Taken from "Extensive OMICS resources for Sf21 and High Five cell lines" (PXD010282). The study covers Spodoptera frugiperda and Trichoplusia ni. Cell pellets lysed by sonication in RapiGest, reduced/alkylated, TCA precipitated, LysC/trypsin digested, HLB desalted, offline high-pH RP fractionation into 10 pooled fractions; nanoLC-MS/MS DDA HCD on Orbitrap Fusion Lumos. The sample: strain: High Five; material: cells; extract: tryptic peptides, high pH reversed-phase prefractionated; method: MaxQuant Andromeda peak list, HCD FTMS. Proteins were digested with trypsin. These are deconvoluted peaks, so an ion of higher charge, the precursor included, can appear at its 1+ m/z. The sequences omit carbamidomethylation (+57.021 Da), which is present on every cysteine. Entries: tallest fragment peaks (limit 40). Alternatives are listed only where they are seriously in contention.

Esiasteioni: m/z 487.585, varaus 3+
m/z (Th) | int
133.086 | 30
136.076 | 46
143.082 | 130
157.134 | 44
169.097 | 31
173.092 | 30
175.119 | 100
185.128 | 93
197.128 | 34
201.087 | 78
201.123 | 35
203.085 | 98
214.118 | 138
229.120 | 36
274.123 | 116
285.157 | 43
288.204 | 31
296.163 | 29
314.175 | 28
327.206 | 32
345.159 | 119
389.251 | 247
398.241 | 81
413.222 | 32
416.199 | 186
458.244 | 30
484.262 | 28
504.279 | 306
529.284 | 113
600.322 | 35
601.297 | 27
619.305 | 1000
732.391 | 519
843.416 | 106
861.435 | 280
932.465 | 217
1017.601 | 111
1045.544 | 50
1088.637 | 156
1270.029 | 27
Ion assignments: y1+ +R 175.119; y2+ +L 288.204; y3+ +T 389.251; y4+ +D 504.279; y5+ +D 619.305; y6+ +I 732.391; y7+ +E 861.435; y8+ +A 932.465; y9+ +L 1045.544; b2+ +AA 143.082; b3+ +A 214.118; b4+ +M 345.159; b5+ +A 416.199; b6+ +L 529.284; b7+ +A 600.322; y5-H2O+ 601.297; y7-H2O+ 843.416; internal-AL-CO 157.134; internal-AE-CO 173.092; internal-AL 185.128; internal-AE 201.087; internal-ID-CO 201.123; internal-AM 203.085; internal-ID 229.120; internal-AAM 274.123
Top candidate: AAAMALAEIDDTLR (confidence 99%)
Monoisotopic mass: 1459.7341 Da | Share of listed intensity explained: 85% | Bond coverage: 12 of 13